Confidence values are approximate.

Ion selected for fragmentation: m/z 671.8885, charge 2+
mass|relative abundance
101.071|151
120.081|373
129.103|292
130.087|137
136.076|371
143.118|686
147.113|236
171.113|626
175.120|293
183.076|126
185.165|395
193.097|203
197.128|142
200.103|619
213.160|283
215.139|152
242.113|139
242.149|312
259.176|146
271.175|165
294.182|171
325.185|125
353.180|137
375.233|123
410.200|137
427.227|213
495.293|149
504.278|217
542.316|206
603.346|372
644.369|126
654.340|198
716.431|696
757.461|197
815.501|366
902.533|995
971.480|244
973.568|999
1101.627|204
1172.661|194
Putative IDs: {"GIAQASVIVEVTR": "confident, 99%"}
Elemental formula: C58H103N17O19 | Monoisotopic mass: 1341.7616 Da | Precursor error: +0.6 ppm | Cleavages seen: 10 of 12 | Order taken from the database: G1-I2, V11-T12
Assignments: Q immonium 101.07 | a2+ 143.12 | b2+ 171.11 | y1+ 175.12 | VI-CO internal 185.17 | AQ internal 200.10 | VI internal 213.16 | b3+ 242.15 | b4-NH3+ 353.18 | y3+ 375.23 | y4+ 504.28 | y10-H2O++ 542.32 | y5+ 603.35 | y6+ 716.43 | y7+ 815.50 | y8+ 902.53 | y9+ 973.57 | y10+ 1101.63 | y11+ 1172.66

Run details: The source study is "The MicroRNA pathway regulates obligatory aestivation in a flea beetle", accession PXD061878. Sample: Psylliodes chrysocephalus. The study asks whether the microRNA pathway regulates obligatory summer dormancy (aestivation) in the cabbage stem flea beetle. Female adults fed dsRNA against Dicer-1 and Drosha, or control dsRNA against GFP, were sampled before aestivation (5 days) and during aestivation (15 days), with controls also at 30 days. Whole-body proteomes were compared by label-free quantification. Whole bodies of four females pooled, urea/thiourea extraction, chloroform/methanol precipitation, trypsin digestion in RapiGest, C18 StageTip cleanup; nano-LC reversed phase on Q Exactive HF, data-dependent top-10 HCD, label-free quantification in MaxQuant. Recorded for this sample: material: whole body, adult females (pool of 4). Proteolysis: trypsin. Dissociation method: HCD.